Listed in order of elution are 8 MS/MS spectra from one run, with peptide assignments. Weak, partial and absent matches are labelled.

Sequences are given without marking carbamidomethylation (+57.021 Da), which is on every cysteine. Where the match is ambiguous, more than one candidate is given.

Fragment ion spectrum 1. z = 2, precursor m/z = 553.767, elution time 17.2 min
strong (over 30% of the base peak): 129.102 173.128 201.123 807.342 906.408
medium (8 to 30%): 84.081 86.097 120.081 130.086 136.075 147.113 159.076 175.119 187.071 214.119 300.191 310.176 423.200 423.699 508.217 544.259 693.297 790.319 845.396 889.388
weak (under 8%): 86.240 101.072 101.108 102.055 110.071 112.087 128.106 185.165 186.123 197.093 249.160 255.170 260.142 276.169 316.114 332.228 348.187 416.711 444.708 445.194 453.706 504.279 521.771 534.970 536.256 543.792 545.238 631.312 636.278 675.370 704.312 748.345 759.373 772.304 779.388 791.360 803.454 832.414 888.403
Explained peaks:
mz,ion
147.11,y1
348.19,y4
508.22,y5
636.28,y6
693.30,y7
807.34,y8
906.41,y9
453.71,y9²⁺
201.12,b2
300.19,b3
129.10,y1-H2O
130.09,y1-NH3
790.32,y8-NH3
888.40,y9-H2O
889.39,y9-NH3
445.19,y9-NH3²⁺
173.13,a2
186.12,internal VN-CO
214.12,internal VN
84.08,imm K-NH3
86.10,imm L/I
101.07,imm Q
101.11,imm K
Suggested sequence: SLVNGQCGGSK
Posterior probability: 0.99
Modifications: only the fixed ones | Formula: C43H75N15O17S

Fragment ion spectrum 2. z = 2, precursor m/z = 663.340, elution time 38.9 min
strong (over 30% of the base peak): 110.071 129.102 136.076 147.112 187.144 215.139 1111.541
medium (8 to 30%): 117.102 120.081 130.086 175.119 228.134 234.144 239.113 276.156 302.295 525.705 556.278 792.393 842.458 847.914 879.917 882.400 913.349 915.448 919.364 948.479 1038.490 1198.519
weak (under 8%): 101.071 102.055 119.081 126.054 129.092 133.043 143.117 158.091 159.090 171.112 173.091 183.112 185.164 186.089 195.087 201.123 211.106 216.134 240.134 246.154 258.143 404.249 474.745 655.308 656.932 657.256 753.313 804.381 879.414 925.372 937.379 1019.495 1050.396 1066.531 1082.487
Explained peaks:
mz,ion
147.11,y1
276.16,y2
404.25,y3
792.39,y6
948.48,y8
474.75,y8²⁺
1111.54,y9
556.28,y9²⁺
215.14,b2
129.10,y1-H2O
130.09,y1-NH3
258.14,y2-H2O
187.14,a2
102.06,imm E
133.04,imm C(cam)
136.08,imm Y
Suggested sequence: TLYGVECVKEK
Posterior probability: 0.75

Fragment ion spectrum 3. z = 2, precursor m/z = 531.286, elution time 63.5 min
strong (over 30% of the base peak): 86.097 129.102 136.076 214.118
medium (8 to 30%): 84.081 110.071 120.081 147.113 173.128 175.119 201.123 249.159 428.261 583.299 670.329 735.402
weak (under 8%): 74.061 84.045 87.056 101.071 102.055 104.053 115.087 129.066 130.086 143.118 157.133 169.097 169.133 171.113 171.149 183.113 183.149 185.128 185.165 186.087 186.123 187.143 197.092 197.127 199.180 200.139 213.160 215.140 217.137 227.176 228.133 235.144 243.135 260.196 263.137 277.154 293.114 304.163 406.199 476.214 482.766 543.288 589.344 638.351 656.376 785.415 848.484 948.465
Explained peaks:
mz,ion
175.12,y1
428.26,y4
543.29,y5
656.38,y6
785.42,y7
948.47,y8
277.15,b2
406.20,b3
249.16,a2
84.05,imm E-H2O
86.10,imm L/I
102.06,imm E
136.08,imm Y
Suggested sequence: IYELDPGVR
Posterior probability: 0.85
Modifications: none | Formula: C48H76N12O15

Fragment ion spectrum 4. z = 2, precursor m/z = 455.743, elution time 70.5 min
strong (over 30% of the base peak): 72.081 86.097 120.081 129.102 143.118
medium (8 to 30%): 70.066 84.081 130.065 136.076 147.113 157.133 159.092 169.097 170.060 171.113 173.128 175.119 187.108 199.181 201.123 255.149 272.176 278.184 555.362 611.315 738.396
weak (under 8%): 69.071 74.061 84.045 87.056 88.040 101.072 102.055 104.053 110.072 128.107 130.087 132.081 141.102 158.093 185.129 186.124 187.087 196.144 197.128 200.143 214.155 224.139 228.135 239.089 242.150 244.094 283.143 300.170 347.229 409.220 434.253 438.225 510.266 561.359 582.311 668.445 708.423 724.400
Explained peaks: none made
Suggested sequence: no confident match

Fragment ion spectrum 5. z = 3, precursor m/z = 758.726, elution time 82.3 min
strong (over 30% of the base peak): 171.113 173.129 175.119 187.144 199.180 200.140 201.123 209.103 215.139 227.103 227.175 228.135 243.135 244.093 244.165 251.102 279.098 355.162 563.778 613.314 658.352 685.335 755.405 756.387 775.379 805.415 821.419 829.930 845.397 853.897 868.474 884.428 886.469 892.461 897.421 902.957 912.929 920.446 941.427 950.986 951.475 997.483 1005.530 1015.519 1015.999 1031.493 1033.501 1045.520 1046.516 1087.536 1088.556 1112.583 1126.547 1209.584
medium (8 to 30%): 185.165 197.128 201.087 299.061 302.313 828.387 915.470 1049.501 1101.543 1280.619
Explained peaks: none made
Suggested sequence: no reliable match

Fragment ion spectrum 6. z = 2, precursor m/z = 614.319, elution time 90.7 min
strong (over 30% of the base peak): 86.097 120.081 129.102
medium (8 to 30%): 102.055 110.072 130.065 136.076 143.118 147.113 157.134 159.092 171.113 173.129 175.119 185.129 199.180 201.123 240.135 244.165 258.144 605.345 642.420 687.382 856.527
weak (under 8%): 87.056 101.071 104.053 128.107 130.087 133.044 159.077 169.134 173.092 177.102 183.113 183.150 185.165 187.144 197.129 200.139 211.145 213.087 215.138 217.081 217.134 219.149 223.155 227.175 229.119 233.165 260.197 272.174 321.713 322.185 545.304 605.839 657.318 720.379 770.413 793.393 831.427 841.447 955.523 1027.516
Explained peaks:
mz,ion
147.11,y1
657.32,y5
770.41,y6
841.45,y7
1027.52,y9
201.12,b2
129.10,y1-H2O
130.09,y1-NH3
258.14,y2-H2O
183.11,b2-H2O
173.13,a2
86.10,imm L/I
102.06,imm E
120.08,imm F
Suggested sequence: VTDAAISFFEK
Posterior probability: 0.75

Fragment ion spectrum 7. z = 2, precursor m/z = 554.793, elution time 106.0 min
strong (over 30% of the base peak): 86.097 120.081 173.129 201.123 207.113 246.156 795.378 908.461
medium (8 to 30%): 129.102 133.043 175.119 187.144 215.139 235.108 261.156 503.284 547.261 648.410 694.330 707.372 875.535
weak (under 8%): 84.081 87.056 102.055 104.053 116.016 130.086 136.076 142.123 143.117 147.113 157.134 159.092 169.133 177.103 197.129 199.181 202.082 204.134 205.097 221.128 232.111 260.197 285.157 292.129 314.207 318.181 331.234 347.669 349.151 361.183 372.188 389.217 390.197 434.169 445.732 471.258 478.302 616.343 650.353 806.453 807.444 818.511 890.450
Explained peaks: none made
Suggested sequence: unidentified
Several fragments fit a peptide of similar m/z: SFGGIGIFAIK/2 at m/z 555.32, with y1 147.11, b2 235.11, y2 260.20, b3 292.13, y3 331.23, b4 349.15, y4 478.30, y6 648.41, y8 818.51, y9 875.54

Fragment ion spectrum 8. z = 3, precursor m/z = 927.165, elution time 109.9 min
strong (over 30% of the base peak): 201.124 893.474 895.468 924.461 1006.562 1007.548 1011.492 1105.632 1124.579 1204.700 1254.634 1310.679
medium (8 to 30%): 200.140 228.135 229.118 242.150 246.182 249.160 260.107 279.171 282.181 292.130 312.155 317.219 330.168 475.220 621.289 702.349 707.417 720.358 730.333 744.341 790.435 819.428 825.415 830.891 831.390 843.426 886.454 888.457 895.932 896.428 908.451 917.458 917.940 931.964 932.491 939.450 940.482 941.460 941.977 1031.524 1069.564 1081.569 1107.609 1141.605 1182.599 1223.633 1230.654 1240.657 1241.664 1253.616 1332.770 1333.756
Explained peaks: none made
Suggested sequence: none found

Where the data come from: Protease for the digest: trypsin.